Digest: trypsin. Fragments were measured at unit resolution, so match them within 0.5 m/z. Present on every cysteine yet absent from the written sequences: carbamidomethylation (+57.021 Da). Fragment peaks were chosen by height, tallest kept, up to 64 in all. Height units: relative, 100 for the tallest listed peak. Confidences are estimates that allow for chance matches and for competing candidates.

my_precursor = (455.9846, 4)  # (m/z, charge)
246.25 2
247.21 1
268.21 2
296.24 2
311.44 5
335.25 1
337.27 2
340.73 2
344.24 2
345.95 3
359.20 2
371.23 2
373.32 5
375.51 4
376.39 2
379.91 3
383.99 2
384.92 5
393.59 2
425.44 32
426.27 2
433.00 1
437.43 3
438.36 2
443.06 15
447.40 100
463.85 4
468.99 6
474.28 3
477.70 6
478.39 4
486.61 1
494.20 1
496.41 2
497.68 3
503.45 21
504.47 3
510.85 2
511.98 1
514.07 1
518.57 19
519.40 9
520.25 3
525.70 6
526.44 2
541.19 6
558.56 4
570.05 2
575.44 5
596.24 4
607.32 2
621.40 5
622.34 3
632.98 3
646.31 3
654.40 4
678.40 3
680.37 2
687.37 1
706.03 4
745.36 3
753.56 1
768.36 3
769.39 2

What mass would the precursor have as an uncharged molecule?
From (m/z − 1.00728) × 4 we get 1819.909 Da.

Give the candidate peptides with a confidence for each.
1. EAIKDDNWVKNDFVK (prob. 99%)

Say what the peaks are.
425.44: y7++
503.45: y12+++
518.57: y8++
575.44: y9++
632.98: y10++

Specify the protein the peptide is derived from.
Malate dehydrogenase (CGI_10015642, K1PU26), residues 209 to 223.

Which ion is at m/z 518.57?
At m/z 518.57 the ion is y8++, which denotes the last 8 residues (WVKNDFVK), charge 2+.